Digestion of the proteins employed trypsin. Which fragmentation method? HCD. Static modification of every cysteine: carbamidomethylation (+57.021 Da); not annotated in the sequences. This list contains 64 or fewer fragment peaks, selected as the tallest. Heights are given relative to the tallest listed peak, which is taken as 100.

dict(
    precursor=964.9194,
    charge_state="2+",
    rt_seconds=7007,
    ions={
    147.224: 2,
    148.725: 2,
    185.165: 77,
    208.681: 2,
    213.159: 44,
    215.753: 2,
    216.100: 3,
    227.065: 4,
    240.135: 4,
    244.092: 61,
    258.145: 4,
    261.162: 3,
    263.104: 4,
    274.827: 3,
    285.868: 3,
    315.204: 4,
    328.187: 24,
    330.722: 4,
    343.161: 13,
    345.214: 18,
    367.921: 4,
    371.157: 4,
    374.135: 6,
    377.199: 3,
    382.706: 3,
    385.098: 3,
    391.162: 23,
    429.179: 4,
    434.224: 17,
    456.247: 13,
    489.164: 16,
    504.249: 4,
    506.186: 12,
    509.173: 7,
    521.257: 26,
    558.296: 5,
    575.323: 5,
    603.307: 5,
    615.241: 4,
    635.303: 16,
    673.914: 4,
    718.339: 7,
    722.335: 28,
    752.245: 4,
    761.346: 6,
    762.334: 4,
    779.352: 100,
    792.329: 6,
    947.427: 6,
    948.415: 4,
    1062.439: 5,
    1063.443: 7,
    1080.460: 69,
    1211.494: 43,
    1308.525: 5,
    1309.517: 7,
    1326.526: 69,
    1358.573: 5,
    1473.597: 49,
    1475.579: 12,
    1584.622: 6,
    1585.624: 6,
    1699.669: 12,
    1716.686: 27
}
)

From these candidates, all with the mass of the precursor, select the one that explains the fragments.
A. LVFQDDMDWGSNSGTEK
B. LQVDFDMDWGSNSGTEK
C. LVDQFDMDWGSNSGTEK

(C)

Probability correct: 0.99
Peak labels: y8 (779.352), a2 (185.165), y10 (1080.460), y12 (1326.526), DQ internal (244.092), y13 (1473.597), b2 (213.159), y11 (1211.494), y7 (722.335), y15 (1716.686), y5 (521.257), b3 (328.187), DQF internal (391.162), y4 (434.224), y6 (635.303), VDQ internal (343.161), b4 (456.247), y15-NH3 (1699.669), DQFD internal (506.186), y10-NH3 (1063.443), y12-H2O M+1 (1309.517), FDMD internal (509.173), b6 (718.339), y14-NH3 M+1 (1585.624), y14-H2O^2+ (792.329), y8-H2O (761.346), y14-NH3 (1584.622), y9-H2O (947.427), b5 (603.307), y12-H2O (1308.525), y10-H2O (1062.439), y8-NH3 (762.334), y9-NH3 (948.415), y2-H2O (258.145), FD internal (263.104), y3 (377.199), DQ-CO internal (216.100)